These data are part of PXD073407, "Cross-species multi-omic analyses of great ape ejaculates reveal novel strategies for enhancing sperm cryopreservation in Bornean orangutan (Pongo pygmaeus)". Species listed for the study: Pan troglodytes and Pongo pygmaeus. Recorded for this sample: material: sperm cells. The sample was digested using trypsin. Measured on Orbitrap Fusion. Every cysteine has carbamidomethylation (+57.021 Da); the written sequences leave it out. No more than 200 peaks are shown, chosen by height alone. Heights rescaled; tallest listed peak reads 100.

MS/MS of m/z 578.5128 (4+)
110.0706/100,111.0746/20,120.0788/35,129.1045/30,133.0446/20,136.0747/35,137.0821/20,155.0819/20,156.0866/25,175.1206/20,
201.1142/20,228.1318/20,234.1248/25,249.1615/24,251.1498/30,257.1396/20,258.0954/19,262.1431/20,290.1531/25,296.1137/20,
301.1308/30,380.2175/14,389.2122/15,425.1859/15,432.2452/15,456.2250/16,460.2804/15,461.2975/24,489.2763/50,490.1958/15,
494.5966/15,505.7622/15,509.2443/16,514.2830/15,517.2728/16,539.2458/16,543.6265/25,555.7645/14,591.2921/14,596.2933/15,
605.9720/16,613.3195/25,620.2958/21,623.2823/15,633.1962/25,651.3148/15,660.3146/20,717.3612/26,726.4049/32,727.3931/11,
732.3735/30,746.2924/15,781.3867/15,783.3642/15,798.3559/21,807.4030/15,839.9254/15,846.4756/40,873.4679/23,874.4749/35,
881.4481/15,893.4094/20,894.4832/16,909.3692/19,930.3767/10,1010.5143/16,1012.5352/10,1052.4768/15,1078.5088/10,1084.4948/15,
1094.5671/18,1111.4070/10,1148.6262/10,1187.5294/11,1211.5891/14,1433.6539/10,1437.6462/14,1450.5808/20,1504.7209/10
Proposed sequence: DGCYHLETSTHHFLSHVDR [very likely]
Mods: only the fixed ones
Elemental formula: C99H143N31O32S
Monoisotopic mass: 2310.0236 Da
Intensity explained: 26%
Bond coverage: 8 of 18
Observed mass: 2310.022 Da
Residues the ladder does not order: D1-C3, E7-H11, F13-H16, V17-D18
Labelled peaks: immonium H 110.0706, immonium H isotope 111.0746, immonium F 120.0788, immonium C(cam) 133.0446, immonium Y 136.0747, y1 175.1206, y3 389.2122, y8²⁺ 505.7622, y4-NH3 509.2443, y15³⁺ 605.9720, b5 633.1962, y16³⁺ 660.3146, b6 746.2924, y13²⁺ 783.3642, y14²⁺ 839.9254, y7 873.4679, y8 1010.5143